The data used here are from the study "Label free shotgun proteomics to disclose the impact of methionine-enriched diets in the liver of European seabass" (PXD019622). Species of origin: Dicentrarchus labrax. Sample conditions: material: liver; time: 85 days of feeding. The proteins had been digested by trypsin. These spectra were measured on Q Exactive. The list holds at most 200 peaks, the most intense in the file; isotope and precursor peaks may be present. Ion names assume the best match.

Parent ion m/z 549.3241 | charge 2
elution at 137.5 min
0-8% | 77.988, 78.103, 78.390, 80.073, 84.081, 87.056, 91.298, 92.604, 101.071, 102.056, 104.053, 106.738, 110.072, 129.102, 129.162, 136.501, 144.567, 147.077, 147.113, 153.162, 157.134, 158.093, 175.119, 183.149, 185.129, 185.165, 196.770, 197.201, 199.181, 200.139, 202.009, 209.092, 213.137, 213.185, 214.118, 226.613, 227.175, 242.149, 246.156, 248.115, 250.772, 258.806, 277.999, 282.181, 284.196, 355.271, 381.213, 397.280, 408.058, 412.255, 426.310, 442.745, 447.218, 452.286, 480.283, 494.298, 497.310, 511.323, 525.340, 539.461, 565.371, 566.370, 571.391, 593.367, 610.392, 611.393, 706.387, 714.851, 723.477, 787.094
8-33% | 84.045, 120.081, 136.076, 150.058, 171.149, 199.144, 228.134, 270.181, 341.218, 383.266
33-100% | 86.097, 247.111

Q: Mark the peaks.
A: immonium Q-NH3 at 84.045 | immonium L/I at 86.097 | immonium N at 87.056 | immonium Q at 101.071 | immonium M at 104.053 | y1+ at 150.058 | internal AL-CO at 157.134 | a2+ at 171.149 | internal AL at 185.129 | b2+ at 199.144 | internal LL-CO at 199.181 | internal LN-CO at 200.139 | internal LL at 227.175 | internal LN at 228.134 | internal IQ at 242.149 | y2+ at 247.111 | y2+ iso1 at 248.115 | b3+ at 270.181 | internal VAL at 284.196 | internal LLN at 341.218 | a4+ at 355.271 | b4+ at 383.266 | internal VALL at 397.280 | internal ALLN at 412.255 | b6-NH3+ at 593.367 | b6+ at 610.392 | b6+ iso1 at 611.393 | b7+ at 723.477

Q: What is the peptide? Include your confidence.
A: VVALLNIQPM (0.98)

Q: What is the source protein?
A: Fatty acid synthase (A0A8C4H7B7), residues 1285 to 1294; the same sequence is also encoded elsewhere (other genes: 6).

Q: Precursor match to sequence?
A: By calculation the m/z is 549.3230, which means an error of +2.0 ppm.

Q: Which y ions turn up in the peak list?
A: y1 and y2.

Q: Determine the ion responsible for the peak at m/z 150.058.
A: What appears at m/z 150.058 is y1+, namely the last residue (M), charge 1+.